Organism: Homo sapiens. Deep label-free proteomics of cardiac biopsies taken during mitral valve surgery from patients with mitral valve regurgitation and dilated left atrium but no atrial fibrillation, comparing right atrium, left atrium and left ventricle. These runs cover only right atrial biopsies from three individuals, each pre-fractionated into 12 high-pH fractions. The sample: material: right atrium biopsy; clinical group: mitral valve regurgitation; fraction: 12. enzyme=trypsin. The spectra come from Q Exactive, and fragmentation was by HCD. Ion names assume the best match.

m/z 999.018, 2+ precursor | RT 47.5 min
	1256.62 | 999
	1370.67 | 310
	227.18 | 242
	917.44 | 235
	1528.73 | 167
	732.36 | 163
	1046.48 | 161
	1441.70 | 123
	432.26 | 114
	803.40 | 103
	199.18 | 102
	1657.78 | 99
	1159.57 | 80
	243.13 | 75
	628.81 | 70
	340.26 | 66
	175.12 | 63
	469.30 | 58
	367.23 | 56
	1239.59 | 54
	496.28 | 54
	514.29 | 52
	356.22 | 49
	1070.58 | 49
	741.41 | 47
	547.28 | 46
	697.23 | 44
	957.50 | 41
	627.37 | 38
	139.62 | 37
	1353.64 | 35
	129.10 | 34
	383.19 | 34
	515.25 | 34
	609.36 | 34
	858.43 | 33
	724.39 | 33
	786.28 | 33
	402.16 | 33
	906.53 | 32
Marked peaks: 175.12 y1, 432.26 y4, 547.28 y5, 732.36 y7, 803.40 y8, 917.44 y9, 1046.48 y10, 1159.57 y11, 1256.62 y12, 628.81 y12++, 1370.67 y13, 1441.70 y14, 1528.73 y15, 1657.78 y16, 227.18 b2, 340.26 b3, 469.30 b4, 627.37 b6, 741.41 b7, 1239.59 y12-NH3, 1353.64 y13-NH3, 609.36 b6-H2O, 724.39 b7-NH3, 199.18 a2, 243.13 internal IE, 356.22 internal LIE, 402.16 internal ESAN
Candidate: ILIESANPLENAGQDSAVR, 99%
Elemental formula: C84H141N25O31
Theoretical neutral mass: 1996.0225 Da
Backbone bonds with an ion: 14 of 18
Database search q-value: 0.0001
Organism: Homo sapiens
Neutral mass: 1996.021 Da
Order taken from the database: G13-Q14, S16-V18